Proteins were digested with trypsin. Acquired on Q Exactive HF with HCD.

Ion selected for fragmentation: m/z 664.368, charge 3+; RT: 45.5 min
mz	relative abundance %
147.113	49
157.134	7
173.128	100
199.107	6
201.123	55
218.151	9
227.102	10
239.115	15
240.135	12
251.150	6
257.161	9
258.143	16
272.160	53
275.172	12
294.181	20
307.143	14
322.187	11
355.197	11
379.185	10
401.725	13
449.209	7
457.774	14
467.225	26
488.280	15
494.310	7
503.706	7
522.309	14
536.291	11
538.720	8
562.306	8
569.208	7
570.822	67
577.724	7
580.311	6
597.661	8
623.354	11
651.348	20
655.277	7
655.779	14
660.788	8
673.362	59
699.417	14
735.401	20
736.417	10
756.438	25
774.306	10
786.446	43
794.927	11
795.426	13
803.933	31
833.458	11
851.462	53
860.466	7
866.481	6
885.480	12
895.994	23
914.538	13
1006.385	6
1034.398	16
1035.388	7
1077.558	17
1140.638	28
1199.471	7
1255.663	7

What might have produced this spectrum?
TVAIHTLDPEKLGQGGVQK
P(correct): 0.99
Alternatives: none close

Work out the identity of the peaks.
147.113 (y1), 173.128 (a2), 199.107 (PE-CO internal), 201.123 (b2), 227.102 (PE internal), 239.115 (HT internal), 251.150 (IH internal), 257.161 (y2-H2O), 258.143 (y2-NH3), 272.160 (b3), 275.172 (y2), 322.187 (AIH internal), 355.197 (PEK internal), 457.774 (y9++), 467.225 (HTLD internal), 488.280 (y5), 562.306 (y11-NH3++), 570.822 (y11++), 597.661 (y17+++), 623.354 (b6), 673.362 (y7), 735.401 (y14++), 786.446 (y8), 794.927 (y15-H2O++), 795.426 (y15-H2O++ isotope), 803.933 (y15++), 833.458 (b8-H2O), 851.462 (b8), 860.466 (y16++), 895.994 (y17++), 914.538 (y9), 1077.558 (b10), 1140.638 (y11), 1255.663 (y12)